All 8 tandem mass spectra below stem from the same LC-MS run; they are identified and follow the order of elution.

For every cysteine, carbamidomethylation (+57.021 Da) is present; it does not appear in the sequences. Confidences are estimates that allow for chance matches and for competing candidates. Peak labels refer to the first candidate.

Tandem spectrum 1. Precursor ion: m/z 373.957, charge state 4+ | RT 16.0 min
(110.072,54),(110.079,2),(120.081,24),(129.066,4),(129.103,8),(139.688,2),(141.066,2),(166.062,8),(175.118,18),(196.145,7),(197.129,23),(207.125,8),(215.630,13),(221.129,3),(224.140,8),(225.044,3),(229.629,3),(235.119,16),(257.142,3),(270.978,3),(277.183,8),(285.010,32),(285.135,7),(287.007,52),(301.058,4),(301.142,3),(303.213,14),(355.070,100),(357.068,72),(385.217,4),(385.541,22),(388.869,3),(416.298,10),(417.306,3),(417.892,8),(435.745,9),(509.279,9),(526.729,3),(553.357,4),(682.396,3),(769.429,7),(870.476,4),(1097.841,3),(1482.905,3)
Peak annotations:
175.118: y1
303.213: y2
416.298: y3
553.357: y4
277.183: y4++
682.396: y5
769.429: y6
385.217: y6++
870.476: y7
435.745: y7++
509.279: y8++
385.541: y9+++
417.892: y10+++
224.140: b2-H2O
229.629: b4-H2O++
110.072: H immonium
120.081: F immonium
Peptide call: QLPHFTSEHIKR
P(correct): 99%
Close rivals: none
Mods: none
Theoretical neutral mass: 1491.7946 Da
Intensity explained: 35%
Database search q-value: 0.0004

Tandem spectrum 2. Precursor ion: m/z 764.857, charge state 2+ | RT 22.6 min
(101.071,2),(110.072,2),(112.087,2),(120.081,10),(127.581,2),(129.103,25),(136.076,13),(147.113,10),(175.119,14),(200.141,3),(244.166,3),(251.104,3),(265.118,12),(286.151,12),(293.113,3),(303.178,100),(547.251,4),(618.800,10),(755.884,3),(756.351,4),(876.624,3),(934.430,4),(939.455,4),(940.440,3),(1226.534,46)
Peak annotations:
175.119: y1
303.178: y2
547.251: y4
618.800: y10++
293.113: b2
1226.534: b10
286.151: y2-NH3
265.118: a2
756.351: precursor-NH3++
101.071: Q immonium
112.087: R-NH3 immonium
120.081: F immonium
136.076: Y immonium
Peptide call: YEFGSLREEDQR
P(correct): 90%
Close rivals: none
Mods: none
Theoretical neutral mass: 1527.6954 Da
Intensity explained: 78%
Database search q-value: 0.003

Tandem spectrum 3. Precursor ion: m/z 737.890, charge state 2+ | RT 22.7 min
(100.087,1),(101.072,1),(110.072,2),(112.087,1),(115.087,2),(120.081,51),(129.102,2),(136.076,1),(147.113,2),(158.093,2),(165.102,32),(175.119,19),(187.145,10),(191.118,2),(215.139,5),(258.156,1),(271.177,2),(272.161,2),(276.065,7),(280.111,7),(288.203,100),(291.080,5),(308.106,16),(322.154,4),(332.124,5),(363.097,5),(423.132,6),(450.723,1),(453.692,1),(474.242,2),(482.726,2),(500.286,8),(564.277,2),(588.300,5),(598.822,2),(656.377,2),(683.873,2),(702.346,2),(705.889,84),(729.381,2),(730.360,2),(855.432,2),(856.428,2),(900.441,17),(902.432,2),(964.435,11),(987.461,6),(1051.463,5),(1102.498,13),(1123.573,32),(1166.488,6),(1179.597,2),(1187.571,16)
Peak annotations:
175.119: y1
288.203: y2
500.286: y4
215.139: b2
272.161: b3
1187.571: b11
158.093: y1-NH3
271.177: y2-NH3
855.432: y7-NH3
1123.573: b11-CH4SO
187.145: a2
705.889: precursor-CH4SO++
729.381: precursor-NH3++
112.087: R-NH3 immonium
856.428: y7-NH3 iso1
Peptide call: TLGM[Oxidation]AISERPDLR
P(correct): 99%
Close rivals: none
Mods: oxidation on M4
Theoretical neutral mass: 1473.7610 Da
Intensity explained: 55%
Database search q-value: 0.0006

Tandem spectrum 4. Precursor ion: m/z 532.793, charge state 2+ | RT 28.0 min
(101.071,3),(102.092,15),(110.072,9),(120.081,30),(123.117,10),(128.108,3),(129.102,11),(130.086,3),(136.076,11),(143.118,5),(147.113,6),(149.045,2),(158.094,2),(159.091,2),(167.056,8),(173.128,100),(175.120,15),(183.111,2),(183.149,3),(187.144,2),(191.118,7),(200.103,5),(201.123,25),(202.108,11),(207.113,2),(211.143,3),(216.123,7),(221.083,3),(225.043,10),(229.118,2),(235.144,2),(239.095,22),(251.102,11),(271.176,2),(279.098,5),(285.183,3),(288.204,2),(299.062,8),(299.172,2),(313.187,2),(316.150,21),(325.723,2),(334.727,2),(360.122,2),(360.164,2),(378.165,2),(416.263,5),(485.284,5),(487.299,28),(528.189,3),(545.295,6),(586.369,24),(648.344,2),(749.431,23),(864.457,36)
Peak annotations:
175.120: y1
288.204: y2
416.263: y3
487.299: y4
586.369: y5
749.431: y6
864.457: y7
201.123: b2
316.150: b3
158.094: y1-NH3
271.176: y2-NH3
183.111: b2-H2O
173.128: a2
200.103: int(AQ)
229.118: int(LD)
251.102: int(DY-CO)
279.098: int(DY)
299.172: int(VAQ)
313.187: int(AQL)
378.165: int(DYV)
101.071: Q immonium
136.076: Y immonium
Peptide call: SLDYVAQLR
P(correct): 99%
Close rivals: none
Mods: none
Theoretical neutral mass: 1063.5662 Da
Intensity explained: 61%
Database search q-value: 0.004

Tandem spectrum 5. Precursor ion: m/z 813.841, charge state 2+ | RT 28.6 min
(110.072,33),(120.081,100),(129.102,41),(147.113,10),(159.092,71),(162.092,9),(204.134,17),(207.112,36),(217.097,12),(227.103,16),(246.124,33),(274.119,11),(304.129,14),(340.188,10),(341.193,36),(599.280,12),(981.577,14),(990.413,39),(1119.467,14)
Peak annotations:
147.113: y1
204.134: y2
341.193: y3
599.280: y5
990.413: y8
1119.467: y9
129.102: y1-H2O
217.097: b2-H2O
304.129: b3-H2O
207.112: a2
246.124: int(SW-CO)
274.119: int(SW)
110.072: H immonium
120.081: F immonium
159.092: W immonium
Peptide call: FSSWEDFEEEHGK
P(correct): 99%
Close rivals: none
Mods: none
Theoretical neutral mass: 1625.6634 Da
Intensity explained: 91%
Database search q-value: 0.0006

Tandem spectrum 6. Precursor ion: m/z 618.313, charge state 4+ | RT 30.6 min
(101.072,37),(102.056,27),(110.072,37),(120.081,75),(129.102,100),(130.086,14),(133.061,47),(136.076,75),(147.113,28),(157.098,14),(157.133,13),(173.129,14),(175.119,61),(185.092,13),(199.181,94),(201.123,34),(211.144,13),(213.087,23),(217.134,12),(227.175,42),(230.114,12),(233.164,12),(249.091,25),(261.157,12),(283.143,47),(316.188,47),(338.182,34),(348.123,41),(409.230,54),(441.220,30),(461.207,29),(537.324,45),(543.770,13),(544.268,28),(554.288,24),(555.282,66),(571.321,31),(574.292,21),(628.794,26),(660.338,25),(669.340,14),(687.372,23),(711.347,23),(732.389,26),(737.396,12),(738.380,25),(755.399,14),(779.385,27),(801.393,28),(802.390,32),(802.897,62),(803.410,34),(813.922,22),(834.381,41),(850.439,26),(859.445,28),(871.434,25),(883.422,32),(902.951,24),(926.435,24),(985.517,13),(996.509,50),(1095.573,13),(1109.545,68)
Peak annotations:
175.119: y1
409.230: y3
537.324: y4
1109.545: y9
555.282: y9++
628.794: y10++
227.175: b2
574.292: b5
687.372: b6
834.381: y14-NH3++
883.422: y15-H2O++
199.181: a2
348.123: int(AEM[Oxidation])
461.207: int(LAEM[Oxidation])
101.072: Q immonium
102.056: E immonium
110.072: H immonium
Peptide call: LLAEM[Oxidation]LVQATQM[Oxidation]PCSLDKPHR
P(correct): 90%
Close rivals: none
Mods: oxidation on M5 and oxidation on M12
Theoretical neutral mass: 2469.2178 Da
Intensity explained: 36%
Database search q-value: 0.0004

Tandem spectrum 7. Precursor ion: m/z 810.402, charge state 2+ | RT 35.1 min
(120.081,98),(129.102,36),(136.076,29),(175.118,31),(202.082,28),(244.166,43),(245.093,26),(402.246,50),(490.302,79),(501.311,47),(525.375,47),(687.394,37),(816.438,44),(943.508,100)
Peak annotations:
175.118: y1
402.246: y3
501.311: y4
687.394: y5
943.508: y7
Peptide call: SSM[Oxidation]NQLQQWVNLR
P(correct): 90%
Close rivals: none
Mods: oxidation on M3
Theoretical neutral mass: 1618.7886 Da
Intensity explained: 38%
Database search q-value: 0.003

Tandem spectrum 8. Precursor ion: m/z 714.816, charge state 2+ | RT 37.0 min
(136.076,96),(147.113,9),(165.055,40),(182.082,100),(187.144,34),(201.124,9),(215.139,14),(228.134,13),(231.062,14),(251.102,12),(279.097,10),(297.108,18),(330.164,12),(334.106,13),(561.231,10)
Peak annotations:
182.082: y1
297.108: y2
228.134: b2
561.231: b5
279.097: y2-H2O
187.144: int(TL-CO)
215.139: int(TL)
231.062: int(DD)
330.164: int(TLD)
334.106: int(M[Oxidation]GE)
136.076: Y immonium
Peptide call: LNM[Oxidation]GEIETLDDY
P(correct): 90%
Close rivals: none
Mods: oxidation on M3
Theoretical neutral mass: 1427.6126 Da
Intensity explained: 83%
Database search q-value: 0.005

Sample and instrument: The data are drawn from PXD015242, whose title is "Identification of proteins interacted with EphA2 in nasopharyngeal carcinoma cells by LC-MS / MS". The sample is from Homo sapiens. Experimental condition: strain: 5-8F nasopharyngeal carcinoma cell line; material: cell lysate; health: nasopharyngeal carcinoma; extract: anti-EphA2 co-immunoprecipitate, SDS-PAGE in-gel tryptic digest. Peptides were produced with trypsin as the protease. The mass spectrometer used was Q Exactive, with HCD as the fragmentation method.